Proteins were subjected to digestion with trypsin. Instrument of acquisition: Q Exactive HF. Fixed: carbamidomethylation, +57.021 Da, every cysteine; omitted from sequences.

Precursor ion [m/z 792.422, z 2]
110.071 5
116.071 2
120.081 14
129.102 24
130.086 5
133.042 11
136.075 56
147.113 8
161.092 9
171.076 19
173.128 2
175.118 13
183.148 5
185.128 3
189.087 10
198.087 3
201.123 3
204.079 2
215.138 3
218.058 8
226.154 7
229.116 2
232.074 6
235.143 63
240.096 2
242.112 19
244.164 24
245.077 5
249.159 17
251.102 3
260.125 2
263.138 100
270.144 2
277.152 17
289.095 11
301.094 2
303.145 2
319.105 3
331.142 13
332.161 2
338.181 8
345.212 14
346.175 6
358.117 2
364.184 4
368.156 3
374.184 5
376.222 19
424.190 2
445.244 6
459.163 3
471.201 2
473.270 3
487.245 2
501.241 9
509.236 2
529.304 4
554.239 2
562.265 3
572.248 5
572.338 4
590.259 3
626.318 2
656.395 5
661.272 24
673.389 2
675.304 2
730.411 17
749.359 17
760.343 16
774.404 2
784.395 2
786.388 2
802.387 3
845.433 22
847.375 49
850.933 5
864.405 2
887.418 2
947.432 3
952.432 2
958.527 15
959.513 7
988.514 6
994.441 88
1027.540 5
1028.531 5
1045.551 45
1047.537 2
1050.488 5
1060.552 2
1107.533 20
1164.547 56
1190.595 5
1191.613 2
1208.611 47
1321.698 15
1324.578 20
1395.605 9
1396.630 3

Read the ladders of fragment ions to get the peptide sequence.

Given a precursor m/z of 792.422 and a charge of 2+, the neutral mass equals 1582.829 Da.

From a start of water plus a proton (19.018), the y ions read from the C-terminal end:
y1 147.113: +128.095 = K
y2 244.164: +97.051 = P
y3 345.212: +101.048 = T
y5 572.338: +227.126 = maybe A + R, or L/I + N, or Q + V; order not shown
y6 673.389: +101.051 = T
y7 730.411: +57.022 = G
y8 845.433: +115.022 = D
y9 958.527: +113.094 = L/I
y10 1045.551: +87.024 = S
y11 1208.611: +163.060 = Y
y12 1321.698: +113.087 = L/I
Final y -> MH+: 262.14 = maybe V + Y; order not shown

b ladder (N-terminus first), start = proton (1.007):
b2 263.138: +262.131 = maybe V + Y; order not shown
b3 376.222: +113.084 = L/I
b5 626.318: +250.096 = maybe S + Y; order not shown

That gives [gap 262.131]LYSLDGT[gap 227.126]TPK; these steps do not settle the rest. Each L may be isoleucine.

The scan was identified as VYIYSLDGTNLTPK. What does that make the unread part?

The gap of 262.131 is VY, calculated 262.132.
The gap of 227.126 is NL, calculated 227.127.
The whole peptide comes to 1582.824 Da, against 1582.829 measured.

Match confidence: near certain
Interpreted peaks: 129.102: y1-H2O, 130.086: y1-NH3, 136.075: Imm-Y, 147.113: y1, 173.128: SL-CO internal, 201.123: SL internal, 215.138: LT internal, 226.154: y2-H2O, 229.116: LD internal, 235.143: a2, 244.164: y2, 249.159: YI-CO internal, 251.102: YS internal, 263.138: b2, 277.152: YI internal, 345.212: y3, 346.175: IYS-H2O internal, 364.184: IYS internal, 376.222: b3, 572.338: y5, 626.318: b5, 673.389: y6, 730.411: y7, 845.433: y8, 958.527: y9, 1027.540: y10-H2O, 1028.531: y10-NH3, 1045.551: y10, 1190.595: y11-H2O, 1208.611: y11, 1321.698: y12
Probable second peptide in the scan: TSACGLFSVCYYR (2+), giving 175.118: y1, 189.087: b2, 260.125: b3, 338.181: y2, 501.241: y3, 590.259: b6, 661.272: y4, 760.343: y5, 847.375: y6, 994.441: y7, 1107.533: y8, 1164.547: y9, 1324.578: y10